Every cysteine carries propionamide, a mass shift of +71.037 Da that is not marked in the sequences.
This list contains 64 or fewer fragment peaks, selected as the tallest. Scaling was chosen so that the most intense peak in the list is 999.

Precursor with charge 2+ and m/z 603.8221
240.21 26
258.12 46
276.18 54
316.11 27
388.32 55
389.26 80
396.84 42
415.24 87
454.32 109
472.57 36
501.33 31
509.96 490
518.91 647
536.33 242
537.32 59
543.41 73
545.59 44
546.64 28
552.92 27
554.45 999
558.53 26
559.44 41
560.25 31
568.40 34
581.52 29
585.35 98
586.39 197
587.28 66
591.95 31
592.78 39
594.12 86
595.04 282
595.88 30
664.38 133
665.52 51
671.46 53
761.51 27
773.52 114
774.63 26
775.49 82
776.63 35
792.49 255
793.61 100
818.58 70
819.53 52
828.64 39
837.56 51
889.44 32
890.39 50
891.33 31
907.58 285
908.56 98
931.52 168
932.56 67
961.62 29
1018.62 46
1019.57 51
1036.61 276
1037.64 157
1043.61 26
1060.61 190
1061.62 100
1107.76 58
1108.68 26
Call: VAEDQKFLEK
How sure: confident, 99%
Molecular formula: C54H87N13O18; Precursor error: +0.4 ppm; Explained intensity: 80%; Bonds covered: 9 of 9; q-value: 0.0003; Residues the ladder does not order: none
Labelled peaks: y(2)-H2O (258.12) | y(2) (276.18) | y(3) (389.26) | y(6)++ (396.84) | b(4) (415.24) | y(7)++ (454.32) | y(8)-H2O++ (509.96) | y(8)++ (518.91) | y(4) (536.33) | y(4) isotope (537.32) | b(5) (543.41) | y(9)++ (554.45) | prec-H2O++ (595.04) | y(5) (664.38) | y(5) isotope (665.52) | b(6) (671.46) | y(6)-NH3 (775.49) | y(6)-NH3 isotope (776.63) | y(6) (792.49) | y(6) isotope (793.61) | b(7) (818.58) | y(7)-H2O (889.44) | y(7) (907.58) | y(7) isotope (908.56) | b(8) (931.52) | b(8) isotope (932.56) | y(8)-H2O (1018.62) | y(8)-NH3 (1019.57) | y(8) (1036.61) | y(8) isotope (1037.64) | b(9)-NH3 (1043.61) | b(9) (1060.61) | b(9) isotope (1061.62) | y(9) (1107.76) | y(9) isotope (1108.68)

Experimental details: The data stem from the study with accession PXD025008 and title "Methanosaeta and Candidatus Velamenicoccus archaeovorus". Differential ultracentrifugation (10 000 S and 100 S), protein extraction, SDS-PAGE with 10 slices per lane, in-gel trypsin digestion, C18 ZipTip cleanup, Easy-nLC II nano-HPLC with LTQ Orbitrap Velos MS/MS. Conditions of this sample: run type: fraction series; organism: Methanosaeta and Candidatus Velamenicoccus archaeovorus (enrichment culture); material: cells; medium: methanogenic medium with limonene as carbon source; extract: 10 000 S pellet (10kS cells); fraction: gel slice 10. Digestion of the proteins employed trypsin. MS2 spectra: CID, acquired on LTQ Orbitrap Velos. Fragments were measured at unit resolution, so match them within 0.5 m/z.